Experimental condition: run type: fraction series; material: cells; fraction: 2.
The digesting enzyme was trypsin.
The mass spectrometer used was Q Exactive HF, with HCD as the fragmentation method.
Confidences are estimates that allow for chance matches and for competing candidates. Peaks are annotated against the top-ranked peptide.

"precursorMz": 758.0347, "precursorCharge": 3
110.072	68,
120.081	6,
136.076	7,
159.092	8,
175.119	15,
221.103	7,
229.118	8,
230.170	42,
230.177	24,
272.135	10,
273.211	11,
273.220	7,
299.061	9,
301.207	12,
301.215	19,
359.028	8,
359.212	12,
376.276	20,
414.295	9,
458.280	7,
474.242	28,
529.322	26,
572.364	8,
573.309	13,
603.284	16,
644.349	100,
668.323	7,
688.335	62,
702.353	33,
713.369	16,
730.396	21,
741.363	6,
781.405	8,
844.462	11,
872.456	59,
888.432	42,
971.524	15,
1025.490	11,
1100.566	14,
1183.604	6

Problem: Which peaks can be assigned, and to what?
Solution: 175.12 -> y1+ +R | 474.24 -> y4+ +GQN | 603.28 -> y5+ +E | 702.35 -> y6+ +V | 888.43 -> y7+ +W | 1025.49 -> y8+ +H | 359.21 -> b1+ +[TMT6plex]-E | 458.28 -> b2+ +V | 573.31 -> b3+ +D | 688.34 -> b4+ +D | 872.46 -> b6+ +AL | 971.52 -> b7+ +V | 1100.57 -> b8+ +E | 272.14 -> y2-NH3+ | 741.36 -> b5-H2O+ | 1183.60 -> b9-CH4SO+ | 844.46 -> a6+ | 229.12 -> internal VE | 110.07 -> immonium H | 159.09 -> immonium W | 230.17 -> cleaved tag

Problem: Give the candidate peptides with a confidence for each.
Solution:
1. [TMT6plex]-EVDDALVEM[Oxidation]HWVEGQNR: near certain